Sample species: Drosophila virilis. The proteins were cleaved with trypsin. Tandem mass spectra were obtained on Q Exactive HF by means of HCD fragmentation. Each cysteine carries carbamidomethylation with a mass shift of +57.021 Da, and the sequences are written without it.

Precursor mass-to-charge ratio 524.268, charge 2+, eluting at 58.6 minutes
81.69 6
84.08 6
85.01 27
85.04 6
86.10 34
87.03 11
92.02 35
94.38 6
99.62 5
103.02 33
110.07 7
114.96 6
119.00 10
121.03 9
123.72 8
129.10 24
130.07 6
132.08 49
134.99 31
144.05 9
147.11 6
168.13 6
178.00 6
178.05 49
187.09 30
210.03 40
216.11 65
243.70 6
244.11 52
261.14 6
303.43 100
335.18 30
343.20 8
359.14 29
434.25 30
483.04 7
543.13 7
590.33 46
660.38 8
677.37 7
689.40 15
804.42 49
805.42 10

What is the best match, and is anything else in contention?
GWDVGVVGMK, 0.99

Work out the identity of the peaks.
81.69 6 ?
84.08 6 imm. K-NH3
85.01 27 ?
85.04 6 ?
86.10 34 ?
87.03 11 ?
92.02 35 ?
94.38 6 ?
99.62 5 ?
103.02 33 ?
110.07 7 ?
114.96 6 ?
119.00 10 ?
121.03 9 ?
123.72 8 ?
129.10 24 y1-H2O
130.07 6 ?
132.08 49 ?
134.99 31 ?
144.05 9 ?
147.11 6 y1
168.13 6 ?
178.00 6 ?
178.05 49 ?
187.09 30 ?
210.03 40 ?
216.11 65 a2
243.70 6 ?
244.11 52 b2
261.14 6 ?
303.43 100 ?
335.18 30 y3
343.20 8 ?
359.14 29 b3
434.25 30 y4
483.04 7 ?
543.13 7 ?
590.33 46 y6
660.38 8 ?
677.37 7 ?
689.40 15 y7
804.42 49 y8
805.42 10 ?

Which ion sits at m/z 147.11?
Assignment for m/z 147.11: y1, i.e. the last residue (K), charge 1+.